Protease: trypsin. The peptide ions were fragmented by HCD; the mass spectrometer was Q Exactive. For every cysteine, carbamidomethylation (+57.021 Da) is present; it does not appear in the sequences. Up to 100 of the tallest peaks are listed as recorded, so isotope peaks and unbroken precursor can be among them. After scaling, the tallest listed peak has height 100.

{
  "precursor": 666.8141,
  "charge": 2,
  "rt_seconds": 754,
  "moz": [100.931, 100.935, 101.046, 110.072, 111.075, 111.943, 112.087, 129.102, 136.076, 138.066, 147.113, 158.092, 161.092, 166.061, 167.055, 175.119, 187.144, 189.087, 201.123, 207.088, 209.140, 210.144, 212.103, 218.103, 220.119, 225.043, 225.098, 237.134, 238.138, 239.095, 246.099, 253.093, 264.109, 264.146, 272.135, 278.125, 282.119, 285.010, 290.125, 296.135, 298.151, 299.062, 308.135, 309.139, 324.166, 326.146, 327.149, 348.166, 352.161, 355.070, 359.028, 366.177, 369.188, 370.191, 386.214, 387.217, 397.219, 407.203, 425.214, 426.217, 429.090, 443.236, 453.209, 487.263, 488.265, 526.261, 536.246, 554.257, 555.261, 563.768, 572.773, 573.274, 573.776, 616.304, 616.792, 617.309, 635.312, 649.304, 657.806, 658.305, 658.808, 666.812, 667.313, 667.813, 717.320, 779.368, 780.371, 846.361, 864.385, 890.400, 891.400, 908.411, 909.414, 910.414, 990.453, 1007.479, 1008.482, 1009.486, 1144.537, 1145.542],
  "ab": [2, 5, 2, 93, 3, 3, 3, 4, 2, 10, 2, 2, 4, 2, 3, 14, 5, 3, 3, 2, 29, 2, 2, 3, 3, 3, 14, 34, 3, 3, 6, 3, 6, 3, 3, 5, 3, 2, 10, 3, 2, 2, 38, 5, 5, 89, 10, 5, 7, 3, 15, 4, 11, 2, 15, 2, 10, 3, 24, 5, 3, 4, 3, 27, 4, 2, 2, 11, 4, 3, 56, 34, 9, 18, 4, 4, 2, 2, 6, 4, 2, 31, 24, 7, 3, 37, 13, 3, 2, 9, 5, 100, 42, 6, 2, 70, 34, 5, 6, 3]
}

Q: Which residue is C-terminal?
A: Arginine (R)

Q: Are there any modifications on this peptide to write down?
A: No modifications to list.

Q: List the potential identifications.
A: TSHVEYETPNR (99%)

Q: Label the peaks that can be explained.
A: 110.07 is imm(H), 111.08 is imm(H) iso1, 112.09 is imm(R-NH3), 136.08 is imm(Y), 158.09 is y1-NH3, 161.09 is a2, 175.12 is y1, 189.09 is b2, 207.09 is internal SH-H2O, 209.14 is internal HV-CO, 210.14 is internal HV-CO iso1, 212.10 is internal PN, 225.10 is internal SH, 237.13 is internal HV, 238.14 is internal HV iso1, 272.14 is y2-NH3, 298.15 is a3, 308.14 is b3-H2O, 309.14 is b3-H2O iso1, 324.17 is internal SHV, 326.15 is b3, 327.15 is b3 iso1, 348.17 is internal HVE-H2O, 366.18 is internal HVE, 369.19 is y3-NH3, 370.19 is y3-NH3 iso1, 386.21 is y3, 387.22 is y3 iso1, 397.22 is a4, 407.20 is b4-H2O, 425.21 is b4, 426.22 is b4 iso1, 453.21 is internal SHVE, 487.26 is y4, 488.27 is y4 iso1, 526.26 is a5, 536.25 is b5-H2O, 554.26 is b5, 555.26 is b5 iso1, 563.77 is y9-H2O²⁺, 572.77 is y9²⁺, 573.27 is y9²⁺ iso1, 573.78 is y9²⁺ iso2, 616.30 is y5, 617.31 is y5 iso1, 657.81 is precursor-H2O²⁺, 658.31 is precursor-H2O²⁺ iso1, 658.81 is precursor-H2O²⁺ iso2, 666.81 is precursor²⁺, 667.31 is precursor²⁺ iso1, 667.81 is precursor²⁺ iso2, 717.32 is b6, 779.37 is y6, 780.37 is y6 iso1, 846.36 is b7, 890.40 is y7-H2O, 891.40 is y7-H2O iso1, 908.41 is y7, 909.41 is y7 iso1, 910.41 is y7 iso2, 990.45 is y8-NH3, 1007.48 is y8, 1008.48 is y8 iso1, 1009.49 is y8 iso2, 1144.54 is y9, 1145.54 is y9 iso1

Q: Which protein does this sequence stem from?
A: Elongation factor Tu (tuf, A0A1H3D2Z4, Tepidimicrobium xylanilyticum), residues 66 to 76.